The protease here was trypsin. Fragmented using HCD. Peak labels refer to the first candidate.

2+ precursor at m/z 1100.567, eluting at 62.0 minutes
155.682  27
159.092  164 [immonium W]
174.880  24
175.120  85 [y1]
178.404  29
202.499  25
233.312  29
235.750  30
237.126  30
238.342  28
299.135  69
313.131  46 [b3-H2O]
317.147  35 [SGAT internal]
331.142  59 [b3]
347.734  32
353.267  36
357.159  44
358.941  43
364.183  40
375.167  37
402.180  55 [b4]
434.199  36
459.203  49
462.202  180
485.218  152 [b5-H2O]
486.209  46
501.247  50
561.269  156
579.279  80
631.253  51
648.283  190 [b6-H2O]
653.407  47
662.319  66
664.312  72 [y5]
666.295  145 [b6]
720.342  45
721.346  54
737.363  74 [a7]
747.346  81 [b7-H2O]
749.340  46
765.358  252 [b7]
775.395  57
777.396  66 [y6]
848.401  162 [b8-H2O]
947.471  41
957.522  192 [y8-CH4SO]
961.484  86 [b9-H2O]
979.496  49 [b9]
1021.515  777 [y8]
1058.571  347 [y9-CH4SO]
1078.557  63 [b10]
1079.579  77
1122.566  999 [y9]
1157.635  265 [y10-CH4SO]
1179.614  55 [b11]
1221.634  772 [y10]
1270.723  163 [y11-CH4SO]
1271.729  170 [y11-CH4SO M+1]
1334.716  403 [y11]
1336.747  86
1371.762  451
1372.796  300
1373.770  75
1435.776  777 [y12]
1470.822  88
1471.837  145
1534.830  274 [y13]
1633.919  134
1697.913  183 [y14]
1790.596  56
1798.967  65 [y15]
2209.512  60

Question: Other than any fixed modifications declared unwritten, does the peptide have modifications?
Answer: Yes. Modification list: oxidation on M17.

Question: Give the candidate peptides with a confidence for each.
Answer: WSGATYVTLVTPFLLNM(ox)DR
Confidence in the match: 99%